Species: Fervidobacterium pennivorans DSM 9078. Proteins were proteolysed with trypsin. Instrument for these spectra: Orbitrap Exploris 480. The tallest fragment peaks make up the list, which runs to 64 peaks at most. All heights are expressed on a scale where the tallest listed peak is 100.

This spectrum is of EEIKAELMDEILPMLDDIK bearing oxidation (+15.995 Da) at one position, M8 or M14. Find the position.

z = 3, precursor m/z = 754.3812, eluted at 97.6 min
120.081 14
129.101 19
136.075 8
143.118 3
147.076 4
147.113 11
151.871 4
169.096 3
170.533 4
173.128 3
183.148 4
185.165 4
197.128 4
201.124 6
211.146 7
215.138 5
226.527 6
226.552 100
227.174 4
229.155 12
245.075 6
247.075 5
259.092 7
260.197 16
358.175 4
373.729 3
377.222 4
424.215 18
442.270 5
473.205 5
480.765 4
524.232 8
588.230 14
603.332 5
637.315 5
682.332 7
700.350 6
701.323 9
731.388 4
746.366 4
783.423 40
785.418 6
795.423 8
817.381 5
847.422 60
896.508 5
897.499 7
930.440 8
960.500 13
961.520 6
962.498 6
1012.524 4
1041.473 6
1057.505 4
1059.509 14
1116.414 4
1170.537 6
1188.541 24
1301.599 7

Modification site M14, peptide EEIKAELMDEILPM[+15.9949]LDDIK. Looking at y7++ at 424.215, y7+ at 847.422 and b10+ at 1188.541, the match is with M14, not with M8.

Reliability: 0.99
What each peak is: y1+ (147.113) | y2+ (260.197) | y5+ (603.332) | y7+ (847.422) | y7++ (424.215) | y8+ (960.500) | b2+ (259.092) | b6+ (700.350) | b9+ (1059.509) | b10+ (1188.541) | y1-H2O+ (129.101) | y7-CH4SO+ (783.423) | y8-CH4SO+ (896.508) | b7-H2O+ (795.423) | b10-H2O+ (1170.537) | internal-PM[+15.9949]LD (473.205) | internal-PM[+15.9949]LDD (588.230)